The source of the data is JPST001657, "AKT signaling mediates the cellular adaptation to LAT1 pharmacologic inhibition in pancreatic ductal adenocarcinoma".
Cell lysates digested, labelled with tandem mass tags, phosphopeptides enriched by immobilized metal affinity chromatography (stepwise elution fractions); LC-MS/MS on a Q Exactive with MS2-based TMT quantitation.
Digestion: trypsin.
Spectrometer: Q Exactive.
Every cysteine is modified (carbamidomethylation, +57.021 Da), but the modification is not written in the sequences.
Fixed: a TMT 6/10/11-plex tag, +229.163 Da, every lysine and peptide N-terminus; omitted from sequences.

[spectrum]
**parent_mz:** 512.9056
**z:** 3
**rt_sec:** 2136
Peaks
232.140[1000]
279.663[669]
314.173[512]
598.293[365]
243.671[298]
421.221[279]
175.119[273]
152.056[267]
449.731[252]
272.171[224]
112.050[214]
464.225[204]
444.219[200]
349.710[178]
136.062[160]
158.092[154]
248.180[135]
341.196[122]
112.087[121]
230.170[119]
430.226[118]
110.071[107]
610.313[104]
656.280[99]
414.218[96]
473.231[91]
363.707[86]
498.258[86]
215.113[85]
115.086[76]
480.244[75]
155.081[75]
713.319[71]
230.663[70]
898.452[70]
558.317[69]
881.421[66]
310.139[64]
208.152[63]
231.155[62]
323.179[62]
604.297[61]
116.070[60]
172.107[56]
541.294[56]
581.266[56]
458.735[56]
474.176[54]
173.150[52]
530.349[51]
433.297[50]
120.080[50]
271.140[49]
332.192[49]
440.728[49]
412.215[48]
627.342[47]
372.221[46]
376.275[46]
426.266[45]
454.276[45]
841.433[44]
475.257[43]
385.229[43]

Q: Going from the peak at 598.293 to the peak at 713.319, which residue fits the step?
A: Between the peaks lies a gap of 115.026, matching aspartate (D), for which the residue mass is 115.027.

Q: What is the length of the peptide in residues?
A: Length: 12 residues.

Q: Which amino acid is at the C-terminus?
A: Residue: arginine (R).

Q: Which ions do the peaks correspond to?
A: 175.12 [y1 +R]; 232.14 [y2 +G]; 444.22 [y4 +PD]; 271.14 [y5++ +P]; 598.29 [y6 +G]; 713.32 [y7 +D]; 558.32 [b3 +RGD]; 279.66 [b3++]; 158.09 [y1-NH3]; 215.11 [y2-NH3]; 581.27 [y6-NH3]; 426.27 [b2-NH3]; 541.29 [b3-NH3]; 627.34 [b4-H3PO4]; 314.17 [b4-H3PO4++]; 363.71 [b5-H3PO4++]; 841.43 [b6-H3PO4]; 421.22 [b6-H3PO4++]; 898.45 [b7-H3PO4]; 449.73 [b7-H3PO4++]; 498.26 [b8-H3PO4++]; 604.30 [b10-H3PO4++]; 480.24 [parent-H3PO4+++]; 155.08 [internal-GP]; 310.14 [internal-PPD]; 112.09 [R-NH3 immonium]; 230.17 [intact tag]

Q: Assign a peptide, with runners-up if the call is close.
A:
1) RGDS[Phospho]VDGPPDGR | near certain, 99%